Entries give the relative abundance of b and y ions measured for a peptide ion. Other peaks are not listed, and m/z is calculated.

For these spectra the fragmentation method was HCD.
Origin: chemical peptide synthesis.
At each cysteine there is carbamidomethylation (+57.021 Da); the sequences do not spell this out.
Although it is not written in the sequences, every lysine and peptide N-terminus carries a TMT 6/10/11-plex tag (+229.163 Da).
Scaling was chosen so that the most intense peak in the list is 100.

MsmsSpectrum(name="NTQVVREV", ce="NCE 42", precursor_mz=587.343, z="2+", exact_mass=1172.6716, ms2={118.0863: (6, "y1"), 344.2131: (27, "b1"), 403.2299: (16, "y3"), 445.2608: (26, "b2"), 464.2823: (24, "b6++"), 502.2984: (13, "y4"), 528.8036: (13, "b7++"), 573.3194: (100, "b3"), 601.3668: (11, "y5"), 672.3878: (98, "b4"), 729.4254: (12, "y6"), 771.4562: (25, "b5"), 830.4730: (18, "y7")})

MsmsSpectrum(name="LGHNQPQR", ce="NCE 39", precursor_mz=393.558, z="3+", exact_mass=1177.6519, ms2={175.1190: (43, "y1"), 200.6188: (5, "y3++"), 269.1710: (28, "b3++"), 303.1775: (15, "y2"), 326.1924: (35, "b4++"), 343.2543: (29, "b1"), 390.2217: (6, "b5++"), 400.2303: (54, "y3"), 400.2757: (100, "b2"), 528.2889: (9, "y4"), 537.3347: (30, "b3"), 642.3318: (14, "y5"), 651.3776: (7, "b4")})

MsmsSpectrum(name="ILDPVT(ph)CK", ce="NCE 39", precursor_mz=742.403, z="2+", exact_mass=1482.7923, ms2={343.2543: (43, "b1"), 376.2757: (37, "y1"), 456.3383: (19, "b2"), 536.3064: (16, "y2"), 571.3653: (100, "b3"), 668.4180: (3, "b4"), 767.4865: (3, "b5"), 913.4416: (1, "y5"), 948.5005: (1, "b6")})

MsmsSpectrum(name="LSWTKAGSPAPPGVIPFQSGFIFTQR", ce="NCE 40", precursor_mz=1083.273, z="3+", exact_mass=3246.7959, ms2={175.1190: (15, "y1"), 303.1775: (4, "y2"), 343.2543: (19, "b1"), 404.2252: (4, "y3"), 430.2863: (16, "b2"), 537.8392: (9, "b5++"), 551.2936: (8, "y4"), 573.3578: (13, "b6++"), 601.8685: (23, "b7++"), 616.3656: (9, "b3"), 645.3845: (70, "b8++"), 693.9109: (7, "b9++"), 717.4133: (10, "b4"), 729.4294: (54, "b10++"), 770.4196: (1, "y13++"), 777.9559: (4, "b11++"), 811.4461: (3, "y6"), 854.9930: (17, "b13++"), 868.4676: (12, "y7"), 895.9830: (5, "y16++"), 904.5272: (7, "b14++"), 955.4996: (19, "y8"), 961.0692: (2, "b15++"), 1074.6711: (15, "b5"), 1083.1298: (2, "b17++"), 1083.5582: (15, "y9"), 1145.7083: (11, "b6"), 1202.7297: (13, "b7"), 1230.6266: (13, "y10"), 1289.7618: (20, "b8"), 1327.6793: (100, "y11"), 1386.8146: (3, "b9"), 1440.7634: (10, "y12"), 1457.8517: (12, "b10"), 1539.8318: (2, "y13"), 1596.8533: (5, "y14"), 1693.9060: (11, "y15"), 1790.9589: (7, "y16")})

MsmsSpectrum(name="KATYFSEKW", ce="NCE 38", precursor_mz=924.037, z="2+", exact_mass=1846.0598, ms2={205.0972: (14, "y1"), 535.3259: (9, "b5++"), 562.3550: (54, "y2"), 587.4281: (100, "b1"), 643.3633: (4, "b7++"), 658.4652: (40, "b2"), 691.3976: (17, "y3"), 759.5129: (31, "b3"), 778.4297: (30, "y4"), 821.9922: (30, "b8++"), 922.5762: (26, "b4"), 925.4981: (23, "y5"), 1069.6447: (22, "b5"), 1088.5614: (13, "y6"), 1156.6766: (17, "b6"), 1189.6091: (15, "y7"), 1260.6462: (28, "y8"), 1285.7192: (24, "b7")})

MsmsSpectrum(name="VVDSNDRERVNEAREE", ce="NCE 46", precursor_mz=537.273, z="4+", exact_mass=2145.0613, ms2={148.0604: (8, "y1"), 329.2386: (80, "b1"), 428.3070: (48, "b2"), 429.8849: (10, "y10+++"), 433.2041: (11, "y3"), 468.2272: (5, "y11+++"), 501.7518: (16, "y8++"), 504.2412: (39, "y4"), 535.2521: (29, "y13+++"), 543.3340: (100, "b3"), 548.2831: (8, "b12+++"), 566.2731: (15, "y9++"), 571.9621: (5, "b13+++"), 572.7935: (5, "b8++"), 630.3660: (14, "b4"), 633.2839: (14, "y5"), 644.3237: (5, "y10++"), 747.3268: (18, "y6"), 846.3952: (14, "y7"), 859.4359: (8, "b6")})

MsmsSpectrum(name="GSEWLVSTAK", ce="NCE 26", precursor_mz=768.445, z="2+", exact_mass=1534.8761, ms2={287.1917: (7, "b1"), 376.2757: (48, "y1"), 447.3128: (27, "y2"), 503.2663: (52, "b3"), 548.3605: (23, "y3"), 635.3926: (100, "y4"), 689.3456: (42, "b4"), 734.4610: (68, "y5"), 802.4297: (65, "b5"), 847.5450: (37, "y6"), 901.4981: (84, "b6"), 988.5301: (11, "b7"), 1033.6244: (46, "y7"), 1089.5778: (22, "b8"), 1160.6149: (12, "b9"), 1162.6670: (9, "y8")})

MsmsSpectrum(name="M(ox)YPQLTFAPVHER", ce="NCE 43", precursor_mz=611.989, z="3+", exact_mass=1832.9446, ms2={175.1190: (33, "y1"), 304.1616: (8, "y2"), 319.1745: (10, "y5++"), 354.6930: (1, "y6++"), 377.2056: (44, "b1"), 441.2205: (21, "y3"), 540.2689: (100, "b2"), 637.3416: (54, "y5"), 708.3787: (18, "y6"), 765.3802: (30, "b4"), 855.4471: (18, "y7"), 878.4644: (4, "b5"), 956.4948: (15, "y8"), 979.5120: (2, "b6"), 1069.5789: (4, "y9")})